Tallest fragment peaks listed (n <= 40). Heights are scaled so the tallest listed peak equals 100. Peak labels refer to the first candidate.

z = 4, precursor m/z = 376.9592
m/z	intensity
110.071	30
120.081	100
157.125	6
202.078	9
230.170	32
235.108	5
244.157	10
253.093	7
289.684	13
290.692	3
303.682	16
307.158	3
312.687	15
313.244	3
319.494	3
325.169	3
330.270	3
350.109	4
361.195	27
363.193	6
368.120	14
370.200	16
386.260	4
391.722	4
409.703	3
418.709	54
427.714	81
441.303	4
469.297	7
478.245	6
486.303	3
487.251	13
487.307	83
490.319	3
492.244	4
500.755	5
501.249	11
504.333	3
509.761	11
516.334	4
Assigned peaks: y2 +QK(tmt) at 504.333 | y6++ at 509.761 | b2 +EK(tmt) at 487.307 | b2++ at 244.157 | b3++ +H at 312.687 | b4++ +D at 370.200 | b5++ +D at 427.714 | b6++ +F at 501.249 | y6-H2O++ at 500.755 | b2-H2O at 469.297 | b3-H2O++ at 303.682 | b4-H2O++ at 361.195 | b5-H2O++ at 418.709 | b6-H2O++ at 492.244 | internal-HD at 253.093 | internal-HDD at 368.120 | imm H at 110.071 | imm F at 120.081 | intact tag at 230.170
Matches:
1. EK(tmt)HDDFQK(tmt) (0.90)
Chemical formula: C61[13C]8H107N15[15N]2O20
Monoisotopic mass: 1503.8087 Da
Mass error: -0.7 ppm
Intensity explained: 84%
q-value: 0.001
Neutral mass: 1503.808 Da

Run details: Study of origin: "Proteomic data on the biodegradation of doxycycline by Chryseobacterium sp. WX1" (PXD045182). Source organism: Chryseobacterium sp. P567. Conditions of this sample: strain: WX1; material: cells; time: 24 h; medium: doxycycline degradation medium. The protein sample was treated with trypsin for digestion. Peptides were fragmented with HCD and the spectra were recorded on Orbitrap Exploris 480.